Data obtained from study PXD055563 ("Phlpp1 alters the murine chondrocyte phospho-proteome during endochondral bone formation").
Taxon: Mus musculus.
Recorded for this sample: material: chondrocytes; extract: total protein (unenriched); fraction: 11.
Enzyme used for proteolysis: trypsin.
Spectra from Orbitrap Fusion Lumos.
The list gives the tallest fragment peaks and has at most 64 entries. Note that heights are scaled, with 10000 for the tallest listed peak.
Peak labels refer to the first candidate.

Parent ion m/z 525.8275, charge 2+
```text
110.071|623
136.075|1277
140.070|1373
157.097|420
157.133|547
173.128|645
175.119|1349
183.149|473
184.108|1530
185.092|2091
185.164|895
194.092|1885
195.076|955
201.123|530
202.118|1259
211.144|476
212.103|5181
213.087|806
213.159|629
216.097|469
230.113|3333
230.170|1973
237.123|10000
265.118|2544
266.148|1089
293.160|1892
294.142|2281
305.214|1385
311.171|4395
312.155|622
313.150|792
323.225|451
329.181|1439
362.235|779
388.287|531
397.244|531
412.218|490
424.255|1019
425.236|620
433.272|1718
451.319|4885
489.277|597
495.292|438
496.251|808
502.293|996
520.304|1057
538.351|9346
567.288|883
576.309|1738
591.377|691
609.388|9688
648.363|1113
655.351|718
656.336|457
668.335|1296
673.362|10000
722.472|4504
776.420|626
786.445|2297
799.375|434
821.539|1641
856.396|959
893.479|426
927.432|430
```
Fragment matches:
  451.32 y1
  538.35 y2
  609.39 y3
  722.47 y4
  821.54 y5
  230.11 b2
  329.18 b3
  591.38 y3-H2O
  212.10 b2-H2O
  213.09 b2-NH3
  311.17 b3-H2O
  312.16 b3-NH3
  424.26 b4-H2O
  425.24 b4-NH3
  495.29 b5-H2O
  202.12 a2
  173.13 int(TV-CO)
  185.16 int(VL-CO)
  201.12 int(TV)
  213.16 int(VL)
  305.21 cleaved tag
Best match: QTVLASK(tmtpro) (prob. 99%)
Modifications: a TMTpro tag on K7
Elemental formula: C40[13C]7H84N10[15N]2O14
Precursor mass error: -0.1 ppm
Backbone bonds with an ion: 5 of 6
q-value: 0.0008
Source protein: Eukaryotic translation initiation factor 3 subunit C (Eif3c, Q8R1B4)
Organism: Mus musculus
Measured neutral mass: 1049.640 Da
Stretches of unproven order: Q1-T2